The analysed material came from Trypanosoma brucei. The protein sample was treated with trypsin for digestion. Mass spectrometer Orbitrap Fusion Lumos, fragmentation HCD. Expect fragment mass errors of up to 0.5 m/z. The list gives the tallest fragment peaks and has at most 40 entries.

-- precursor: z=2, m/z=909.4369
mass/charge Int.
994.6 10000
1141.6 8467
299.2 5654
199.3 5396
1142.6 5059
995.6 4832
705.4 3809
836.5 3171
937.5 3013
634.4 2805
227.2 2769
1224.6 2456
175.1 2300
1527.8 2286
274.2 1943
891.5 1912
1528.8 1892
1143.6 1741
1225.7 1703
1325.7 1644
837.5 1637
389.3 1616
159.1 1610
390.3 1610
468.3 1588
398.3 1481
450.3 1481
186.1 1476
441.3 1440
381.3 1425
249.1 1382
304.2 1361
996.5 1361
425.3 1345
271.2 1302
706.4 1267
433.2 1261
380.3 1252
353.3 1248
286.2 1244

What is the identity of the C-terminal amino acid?
R, arginine.

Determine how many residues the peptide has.
The peptide has 16 residues.

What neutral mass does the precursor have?
Computed: 1816.859 Da. Method: (m/z − 1.00728) × 2.

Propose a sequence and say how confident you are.
LLSDTM[+15.9949]FGTMASC[+57.0215]VIR - 0.99

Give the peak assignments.
y9 at 994.6 | y10 at 1141.6 | a2 at 199.3 | y10 iso1 at 1142.6 | y9 iso1 at 995.6 | y6 at 705.4 | y7 at 836.5 | y8 at 937.5 | y5 at 634.4 | b2 at 227.2 | y1 at 175.1 | y7 iso1 at 837.5 | y2-NH3 at 271.2 | y6 iso1 at 706.4 | a3 at 286.2

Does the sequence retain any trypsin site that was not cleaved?
Count: 0.